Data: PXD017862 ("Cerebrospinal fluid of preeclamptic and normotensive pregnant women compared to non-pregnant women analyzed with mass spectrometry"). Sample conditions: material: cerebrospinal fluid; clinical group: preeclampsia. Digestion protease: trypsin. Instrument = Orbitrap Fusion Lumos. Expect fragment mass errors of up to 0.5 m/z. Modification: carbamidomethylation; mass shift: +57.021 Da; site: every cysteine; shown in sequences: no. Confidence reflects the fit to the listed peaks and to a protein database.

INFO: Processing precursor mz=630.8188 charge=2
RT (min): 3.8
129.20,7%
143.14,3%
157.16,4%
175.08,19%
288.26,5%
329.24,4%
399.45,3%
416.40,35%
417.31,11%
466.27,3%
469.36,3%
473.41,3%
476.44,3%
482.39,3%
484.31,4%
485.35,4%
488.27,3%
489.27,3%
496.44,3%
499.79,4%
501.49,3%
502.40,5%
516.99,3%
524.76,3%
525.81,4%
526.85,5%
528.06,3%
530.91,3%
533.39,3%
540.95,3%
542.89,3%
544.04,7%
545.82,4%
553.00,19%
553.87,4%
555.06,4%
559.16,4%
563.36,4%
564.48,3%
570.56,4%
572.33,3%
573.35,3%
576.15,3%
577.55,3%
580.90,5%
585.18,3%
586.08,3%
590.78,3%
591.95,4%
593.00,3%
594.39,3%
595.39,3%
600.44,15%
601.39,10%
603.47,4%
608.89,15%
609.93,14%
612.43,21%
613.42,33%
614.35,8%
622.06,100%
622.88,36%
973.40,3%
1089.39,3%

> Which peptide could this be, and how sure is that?
RGDETREEIR
Assignment confidence: 99%

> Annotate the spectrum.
{"175.08": "y1", "288.26": "y2", "553.00": "y9²⁺", "329.24": "b3", "559.16": "b5", "973.40": "b8", "157.16": "y1-H2O", "129.20": "a1", "622.06": "parent-H2O²⁺"}

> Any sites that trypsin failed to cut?
Count: 2. Location: after R1 and R6.

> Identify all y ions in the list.
y1, y2 and y9.

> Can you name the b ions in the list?
b3, b5 and b8.